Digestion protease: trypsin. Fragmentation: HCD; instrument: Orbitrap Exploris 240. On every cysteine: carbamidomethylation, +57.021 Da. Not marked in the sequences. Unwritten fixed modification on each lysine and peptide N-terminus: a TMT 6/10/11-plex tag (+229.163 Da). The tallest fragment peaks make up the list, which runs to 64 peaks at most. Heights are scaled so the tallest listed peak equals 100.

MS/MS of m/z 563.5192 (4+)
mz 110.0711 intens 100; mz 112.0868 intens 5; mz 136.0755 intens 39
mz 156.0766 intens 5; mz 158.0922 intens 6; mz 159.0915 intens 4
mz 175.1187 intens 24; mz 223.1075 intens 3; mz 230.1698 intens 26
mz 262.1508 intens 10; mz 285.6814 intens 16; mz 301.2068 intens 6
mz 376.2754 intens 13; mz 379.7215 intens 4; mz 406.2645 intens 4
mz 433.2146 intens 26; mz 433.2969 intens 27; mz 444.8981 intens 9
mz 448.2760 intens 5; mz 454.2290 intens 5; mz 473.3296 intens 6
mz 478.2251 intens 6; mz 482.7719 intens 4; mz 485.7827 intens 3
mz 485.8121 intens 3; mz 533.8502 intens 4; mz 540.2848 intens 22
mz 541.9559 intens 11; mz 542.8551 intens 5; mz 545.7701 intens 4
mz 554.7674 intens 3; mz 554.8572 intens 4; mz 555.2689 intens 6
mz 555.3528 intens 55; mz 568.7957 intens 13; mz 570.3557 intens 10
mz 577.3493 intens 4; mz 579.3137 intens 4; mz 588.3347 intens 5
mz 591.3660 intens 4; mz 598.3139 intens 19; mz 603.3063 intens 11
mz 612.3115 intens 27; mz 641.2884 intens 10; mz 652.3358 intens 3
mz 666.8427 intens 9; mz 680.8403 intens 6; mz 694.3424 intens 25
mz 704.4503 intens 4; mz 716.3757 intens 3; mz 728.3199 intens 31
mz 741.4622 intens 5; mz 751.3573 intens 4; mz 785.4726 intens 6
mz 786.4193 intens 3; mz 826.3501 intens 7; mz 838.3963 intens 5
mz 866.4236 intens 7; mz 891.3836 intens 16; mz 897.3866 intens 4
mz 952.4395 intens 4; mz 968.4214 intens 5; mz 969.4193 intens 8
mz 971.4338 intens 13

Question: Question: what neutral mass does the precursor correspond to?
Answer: With 1.00728 as the proton mass, (m/z − 1.00728) × 4 = 2250.048 Da.

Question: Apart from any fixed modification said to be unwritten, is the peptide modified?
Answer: Yes. The peptide carries the following: deamidation on N5.

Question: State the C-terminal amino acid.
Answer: R, that is, arginine.

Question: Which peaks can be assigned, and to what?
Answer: 110.0711 -> immonium H; 112.0868 -> immonium R-NH3; 136.0755 -> immonium Y; 158.0922 -> y1-NH3; 175.1187 -> y1; 230.1698 -> intact tag; 262.1508 -> y2; 454.2290 -> b8+++; 478.2251 -> y4; 482.7719 -> b4++; 540.2848 -> b5++; 568.7957 -> b6++; 603.3063 -> b7-H2O++; 612.3115 -> b7++; 641.2884 -> y5; 680.8403 -> b8++; 728.3199 -> y6; 891.3836 -> y7

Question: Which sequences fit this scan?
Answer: DKMMN(+0.98)GSHYSYSESR
Certainty: probable
Other candidates: -

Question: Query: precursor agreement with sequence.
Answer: +1.2 ppm, based on a calculated m/z of 563.5186.